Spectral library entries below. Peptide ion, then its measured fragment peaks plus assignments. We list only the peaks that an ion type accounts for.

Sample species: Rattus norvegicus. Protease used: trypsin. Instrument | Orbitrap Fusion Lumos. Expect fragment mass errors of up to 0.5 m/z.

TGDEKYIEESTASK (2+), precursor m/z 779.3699
BEGIN PEAKS
493.32: 25 y5
622.38: 28 y6
642.89: 38 y11 2+
694.42: 23 b6
700.57: 30 y12 2+
706.48: 61 b13 2+
729.12: 22 y13 2+
734.36: 30 y7-NH3
751.39: 67 y7
770.07: 60 p-H2O 2+
864.44: 33 y8
865.53: 23 y8 isotope
936.60: 28 b8
1027.60: 100 y9
1028.50: 37 y9 isotope
1155.64: 21 y10
END PEAKS
ID confidence: very strong, 99%

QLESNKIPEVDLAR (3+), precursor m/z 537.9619
BEGIN PEAKS
359.29: 4 y3
398.47: 24 b7-H2O 2+
400.43: 92 y7 2+
407.38: 6 b7 2+
474.27: 7 y4
520.18: 18 b9 2+
532.07: 100 p-H2O 3+
573.37: 7 y5
577.81: 4 y10 2+
621.52: 6 y11 2+
682.38: 6 b6-H2O
683.35: 13 b6-NH3
685.97: 17 y12 2+
702.50: 3 y6
799.50: 39 y7
800.51: 17 y7 isotope
813.47: 5 b7
END PEAKS
ID confidence: very strong, 99%

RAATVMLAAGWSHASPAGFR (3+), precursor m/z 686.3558
BEGIN PEAKS
547.39: 23 y5
622.57: 18 y12 2+
630.36: 21 b6
634.41: 58 y6
668.23: 100 b13-H2O 2+
677.13: 98 b13 2+
705.49: 30 y7
706.52: 18 y7 isotope
712.56: 39 b14 2+
756.08: 23 b15 2+
829.44: 22 y16 2+
842.53: 24 y8
929.62: 19 y9
942.61: 32 b10
1128.70: 20 b11
END PEAKS
ID confidence: very strong, 99%

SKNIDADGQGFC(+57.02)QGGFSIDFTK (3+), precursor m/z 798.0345
BEGIN PEAKS
510.33: 38 y4
558.38: 29 b5
630.47: 54 y11 2+
647.44: 25 b12 2+
710.46: 62 y6
711.56: 79 b13 2+
740.15: 33 b14 2+
744.49: 37 b7
768.51: 36 b15 2+
783.43: 28 b8-H2O
824.94: 35 y15 2+
842.33: 38 b16 2+
857.54: 30 y7
882.62: 33 y16 2+
912.48: 31 b9-NH3
914.63: 50 y8
915.65: 28 y8 isotope
929.44: 46 b9
930.58: 33 b9 isotope
942.20: 28 b18 2+
971.57: 100 y9
972.62: 62 y9 isotope
975.76: 47 y18 2+
999.73: 27 b19 2+
1073.12: 28 b20 2+
1099.55: 34 y10
1133.55: 31 b11
1134.68: 24 b11 isotope
1259.64: 25 y11
END PEAKS
ID confidence: very strong, 99%